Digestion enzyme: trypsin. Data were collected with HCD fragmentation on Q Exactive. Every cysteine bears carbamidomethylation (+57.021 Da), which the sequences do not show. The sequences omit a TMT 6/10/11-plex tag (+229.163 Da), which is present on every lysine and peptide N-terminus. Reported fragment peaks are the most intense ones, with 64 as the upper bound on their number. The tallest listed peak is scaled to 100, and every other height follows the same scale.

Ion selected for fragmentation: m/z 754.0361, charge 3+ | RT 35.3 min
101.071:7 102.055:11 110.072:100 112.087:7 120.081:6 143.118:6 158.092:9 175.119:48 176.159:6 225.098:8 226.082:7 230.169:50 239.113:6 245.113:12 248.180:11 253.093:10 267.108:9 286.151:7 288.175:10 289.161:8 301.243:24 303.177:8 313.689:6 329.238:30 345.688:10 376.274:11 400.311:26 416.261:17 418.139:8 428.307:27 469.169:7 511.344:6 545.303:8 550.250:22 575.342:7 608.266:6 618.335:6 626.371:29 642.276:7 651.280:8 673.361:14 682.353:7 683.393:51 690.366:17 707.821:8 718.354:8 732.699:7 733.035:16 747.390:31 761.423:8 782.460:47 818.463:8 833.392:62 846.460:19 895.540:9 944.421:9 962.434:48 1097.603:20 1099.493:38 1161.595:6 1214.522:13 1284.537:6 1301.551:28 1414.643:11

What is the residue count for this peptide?
It has 17 residues.

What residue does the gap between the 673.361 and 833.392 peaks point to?
The two peaks differ by 160.031; this matches cysteine (C) with carbamidomethylation, residue mass 160.031.

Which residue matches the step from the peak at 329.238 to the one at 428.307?
The difference is 99.069, which corresponds to valine (V), residue mass 99.068.

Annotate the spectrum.
immonium Q 101.071
immonium E 102.055
immonium H 110.072
immonium R-NH3 112.087
y1-NH3 158.092
y1 175.119
int(DH-CO) 225.098
tag ion 230.169
int(HE-CO) 239.113
int(DH) 253.093
int(HE) 267.108
y2-NH3 286.151
a1 301.243
y2 303.177
b1 329.238
a2 400.311
y3 416.261
int(ECQ) 418.139
b2 428.307
int(SDHE) 469.169
b3-CH4SO 511.344
y4 545.303
y8(2+) 550.250
b3 575.342
b4-CH4SO 626.371
y10-H2O(2+) 642.276
y10(2+) 651.280
y5 673.361
b5-CH4SO 683.393
b4 690.366
y11(2+) 707.821
p-CH4SO(3+) 732.699
p-CH4SO(3+) isotope 733.035
b5 747.390
b6-CH4SO 782.460
a6 818.463
y6 833.392
b6 846.460
b7-CH4SO 895.540
y7-H2O 944.421
y7 962.434
b9-CH4SO 1097.603
y8 1099.493
b9 1161.595
y9 1214.522
y10-NH3 1284.537
y10 1301.551
y11 1414.643

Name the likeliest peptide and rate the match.
VVM(ox)DGVISDHECQELQR
Confidence: very strong, 99%

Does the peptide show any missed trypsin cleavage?
No site was missed.

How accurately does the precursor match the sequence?
The theoretical m/z is 754.0348, which gives an error of +1.7 ppm.